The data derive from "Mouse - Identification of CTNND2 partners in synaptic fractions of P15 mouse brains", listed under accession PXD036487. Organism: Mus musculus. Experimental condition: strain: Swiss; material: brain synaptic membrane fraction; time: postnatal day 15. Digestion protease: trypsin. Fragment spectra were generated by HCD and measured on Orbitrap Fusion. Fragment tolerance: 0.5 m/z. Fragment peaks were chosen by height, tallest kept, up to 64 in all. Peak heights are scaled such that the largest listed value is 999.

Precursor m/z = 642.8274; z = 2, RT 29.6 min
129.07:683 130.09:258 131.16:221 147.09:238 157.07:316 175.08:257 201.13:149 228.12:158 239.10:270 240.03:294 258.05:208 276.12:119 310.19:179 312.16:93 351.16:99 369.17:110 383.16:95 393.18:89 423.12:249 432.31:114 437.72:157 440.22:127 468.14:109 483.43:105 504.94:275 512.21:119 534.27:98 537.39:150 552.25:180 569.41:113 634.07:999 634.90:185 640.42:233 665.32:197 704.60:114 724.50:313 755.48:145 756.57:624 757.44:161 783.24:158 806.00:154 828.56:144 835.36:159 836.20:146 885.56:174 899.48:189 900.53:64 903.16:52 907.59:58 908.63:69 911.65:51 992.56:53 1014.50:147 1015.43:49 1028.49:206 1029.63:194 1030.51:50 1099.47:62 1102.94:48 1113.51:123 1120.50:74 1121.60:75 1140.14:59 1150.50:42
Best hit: QKEAYLEFEK (99%)
Calculated mass: 1283.6398 Da
Explained intensity: 38%
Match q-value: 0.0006
Stretches of unproven order: Q1-K2, A4-Y5
Fragment assignments: 147.09 is y1; 276.12 is y2; 423.12 is y3; 552.25 is y4; 665.32 is y5; 899.48 is y7; 1028.49 is y8; 129.07 is y1-H2O; 534.27 is y4-H2O; 239.10 is b2-H2O; 240.03 is b2-NH3; 369.17 is b3-NH3; 440.22 is b4-NH3; 992.56 is b8-NH3; 1120.50 is b9-H2O; 1121.60 is b9-NH3; 634.07 is precursor-H2O++; 900.53 is y7 iso1